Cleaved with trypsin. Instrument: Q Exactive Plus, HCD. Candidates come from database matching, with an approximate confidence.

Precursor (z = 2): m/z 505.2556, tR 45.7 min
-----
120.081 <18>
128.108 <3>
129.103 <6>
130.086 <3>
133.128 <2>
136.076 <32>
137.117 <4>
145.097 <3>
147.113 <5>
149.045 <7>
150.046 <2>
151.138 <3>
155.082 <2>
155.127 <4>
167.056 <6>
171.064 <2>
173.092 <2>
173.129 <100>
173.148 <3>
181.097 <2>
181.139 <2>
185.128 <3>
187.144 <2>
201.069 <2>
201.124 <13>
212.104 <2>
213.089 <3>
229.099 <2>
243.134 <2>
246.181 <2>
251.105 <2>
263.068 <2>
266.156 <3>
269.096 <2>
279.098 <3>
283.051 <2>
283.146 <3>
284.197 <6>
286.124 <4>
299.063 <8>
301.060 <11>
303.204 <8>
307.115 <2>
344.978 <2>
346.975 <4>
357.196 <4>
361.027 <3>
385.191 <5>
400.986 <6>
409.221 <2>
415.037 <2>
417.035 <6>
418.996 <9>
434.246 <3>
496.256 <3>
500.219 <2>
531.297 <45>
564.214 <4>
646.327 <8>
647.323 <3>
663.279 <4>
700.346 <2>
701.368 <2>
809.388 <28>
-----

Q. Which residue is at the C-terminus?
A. That is lysine (K).

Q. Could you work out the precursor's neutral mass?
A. By the relation M = (m/z − 1.00728) × 2, M is 1008.497 Da.

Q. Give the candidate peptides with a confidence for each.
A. SIYDPMGVK
Certainty: very strong, 99%

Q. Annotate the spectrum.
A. 173.13 a2, 531.30 y5, 136.08 immonium Y, 809.39 y7, 201.12 b2, 646.33 y6, 303.20 y3, 129.10 y1-H2O, 147.11 y1, 385.19 PMGV internal, 286.12 PMG internal, 130.09 y1-NH3, 266.16 y5++, 213.09 DP internal, 496.26 p-H2O++, 434.25 y4, 279.10 YD internal, 251.11 YD-CO internal, 246.18 y2, 229.10 PM internal

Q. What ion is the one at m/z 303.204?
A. Peak at m/z 303.204, assigned y3: the last 3 residues (GVK), charge 1+.

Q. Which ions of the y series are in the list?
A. y1, y2, y3, y4, y5, y6 and y7.